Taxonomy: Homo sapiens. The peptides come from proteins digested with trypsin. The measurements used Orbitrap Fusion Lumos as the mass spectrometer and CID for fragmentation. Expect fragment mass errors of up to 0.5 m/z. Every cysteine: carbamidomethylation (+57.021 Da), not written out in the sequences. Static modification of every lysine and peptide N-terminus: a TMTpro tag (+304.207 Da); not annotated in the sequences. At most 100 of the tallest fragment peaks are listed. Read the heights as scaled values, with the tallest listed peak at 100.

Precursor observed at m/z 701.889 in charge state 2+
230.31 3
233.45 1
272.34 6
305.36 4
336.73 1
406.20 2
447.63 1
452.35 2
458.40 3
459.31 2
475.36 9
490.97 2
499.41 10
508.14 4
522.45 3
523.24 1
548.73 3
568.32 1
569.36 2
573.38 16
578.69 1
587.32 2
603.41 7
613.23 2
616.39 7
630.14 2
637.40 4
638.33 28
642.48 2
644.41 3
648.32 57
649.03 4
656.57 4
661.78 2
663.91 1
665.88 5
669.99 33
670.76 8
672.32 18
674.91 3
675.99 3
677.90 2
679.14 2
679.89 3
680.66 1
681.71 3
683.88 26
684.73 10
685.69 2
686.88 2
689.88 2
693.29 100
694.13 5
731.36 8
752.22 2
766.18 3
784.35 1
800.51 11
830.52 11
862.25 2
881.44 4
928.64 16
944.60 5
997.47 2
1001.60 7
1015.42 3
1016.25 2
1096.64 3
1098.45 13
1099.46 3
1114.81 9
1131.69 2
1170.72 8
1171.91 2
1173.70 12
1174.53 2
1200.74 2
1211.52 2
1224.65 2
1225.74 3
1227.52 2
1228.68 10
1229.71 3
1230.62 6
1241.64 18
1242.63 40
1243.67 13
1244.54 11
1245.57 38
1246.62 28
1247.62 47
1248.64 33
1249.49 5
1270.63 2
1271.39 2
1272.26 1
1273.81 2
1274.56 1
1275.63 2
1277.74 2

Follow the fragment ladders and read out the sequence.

The precursor ion (m/z 701.889, charge 2+) has a neutral mass of 1401.763 Da.

We read the y series from the C-terminus, starting from water plus a proton (19.018):
y? 475.36: +456.34 = a gap that this step does not resolve
y? 603.41: +128.05 = Q
y? 731.36: +127.95 = Q
y? 830.52: +99.16 = V
y? 944.60: +114.08 = N
y? 1001.60: +57.00 = G
Taking the last y ion from MH+ leaves 401.17 = P with the terminal +304.21

b series, reading in from the N-terminus, initial value a proton (1.007):
b2 459.31: +458.30 = tentatively G + P, after taking off the terminal +304.21, order unknown
b3 573.38: +114.07 = N
b4 672.32: +98.94 = V
b5 800.51: +128.19 = Q
b6 928.64: +128.13 = Q
b? 1114.81: +186.17 = tentatively W, or A + D, or E + G, or S + V, order unknown
b? 1228.68: +113.87 = N
Last b -> MH+ - H2O (whole peptide): 156.08 = R

Partial sequence: PGNVQQ<gap 186.17>NR.

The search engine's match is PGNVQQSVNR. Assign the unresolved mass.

Gap 186.17 -> SV (186.100)
Whole peptide: calculated 1401.765 Da, measured 1401.763.

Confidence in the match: almost certain
Peaks accounted for:
* 459.31 = b2
* 475.36 = y4
* 573.38 = b3
* 603.41 = y5
* 644.41 = a4
* 672.32 = b4
* 693.29 = precursor-H2O^2
* 731.36 = y6
* 800.51 = b5
* 830.52 = y7
* 928.64 = b6
* 944.60 = y8
* 1001.60 = y9
* 1096.64 = b8-H2O
* 1114.81 = b8
* 1228.68 = b9
* 1229.71 = b9 M+1